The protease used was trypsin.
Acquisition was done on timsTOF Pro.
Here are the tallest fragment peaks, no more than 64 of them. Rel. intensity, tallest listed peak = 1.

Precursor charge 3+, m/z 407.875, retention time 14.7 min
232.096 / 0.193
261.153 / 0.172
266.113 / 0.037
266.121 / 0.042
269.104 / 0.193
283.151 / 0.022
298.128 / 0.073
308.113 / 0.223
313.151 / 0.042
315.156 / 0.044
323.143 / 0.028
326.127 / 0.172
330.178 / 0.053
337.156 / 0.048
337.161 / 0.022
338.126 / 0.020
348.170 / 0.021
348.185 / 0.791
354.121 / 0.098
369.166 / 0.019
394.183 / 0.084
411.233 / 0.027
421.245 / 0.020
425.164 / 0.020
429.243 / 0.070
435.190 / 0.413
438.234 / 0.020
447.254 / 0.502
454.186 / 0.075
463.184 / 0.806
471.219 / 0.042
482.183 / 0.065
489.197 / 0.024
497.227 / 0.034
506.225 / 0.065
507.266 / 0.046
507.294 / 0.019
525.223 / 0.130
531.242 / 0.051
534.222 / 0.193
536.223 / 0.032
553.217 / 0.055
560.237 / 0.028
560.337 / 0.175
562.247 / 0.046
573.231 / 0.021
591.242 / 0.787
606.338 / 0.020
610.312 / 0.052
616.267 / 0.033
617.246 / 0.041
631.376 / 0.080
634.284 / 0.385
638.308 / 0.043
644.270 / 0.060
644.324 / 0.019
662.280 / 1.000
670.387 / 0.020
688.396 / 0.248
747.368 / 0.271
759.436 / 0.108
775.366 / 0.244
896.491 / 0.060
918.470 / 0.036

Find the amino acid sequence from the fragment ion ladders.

The precursor appears at m/z 407.875 with charge 3+; its neutral mass is 1220.603 Da.

The y series is read from the C-terminus and starts from water plus a proton (19.018):
y ion 261.153: +242.135 = a gap consistent with E + L/I, or K + N
y ion 348.185: +87.032 = S
y ion 447.254: +99.069 = V
y ion 560.337: +113.083 = L/I
y ion 631.376: +71.039 = A
y ion 688.396: +57.020 = G
y ion 759.436: +71.040 = A
y ion 896.491: +137.055 = H
The last y ion falls 325.12 short of MH+, which corresponds to a gap (residues unknown)

With a proton (1.007) as the starting point, the b ladder from the N-terminus reads:
b2 269.104: +268.097 = a gap consistent with H + M
b3 326.127: +57.023 = G
b4 463.184: +137.057 = H
b5 534.222: +71.038 = A
b6 591.242: +57.020 = G
b7 662.280: +71.038 = A
b8 775.366: +113.086 = L/I

Combined: <268.097>GHAGALVS<242.135>. These steps give only the mass of each gap. Read L as L or I.

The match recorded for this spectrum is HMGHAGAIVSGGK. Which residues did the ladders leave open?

268.097 = HM (calculated 268.099)
242.135 = GGK (calculated 242.138)
Its calculated mass is 1220.608 Da, and the precursor gives 1220.603.

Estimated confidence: 99%
Matched peaks: 232.096 = b4++, 261.153 = y3+, 269.104 = b2+, 298.128 = a3+, 308.113 = b3-H2O+, 323.143 = internal GHAG, 326.127 = b3+, 330.178 = y4-H2O+, 337.161 = internal HAGA, 348.185 = y4+, 429.243 = y5-H2O+, 435.190 = a4+, 447.254 = y5+, 463.184 = b4+, 506.225 = a5+, 534.222 = b5+, 560.337 = y6+, 573.231 = b6-H2O+, 591.242 = b6+, 631.376 = y7+, 634.284 = a7+, 644.270 = b7-H2O+, 662.280 = b7+, 670.387 = y8-H2O+, 688.396 = y8+, 747.368 = a8+, 759.436 = y9+, 775.366 = b8+, 896.491 = y10+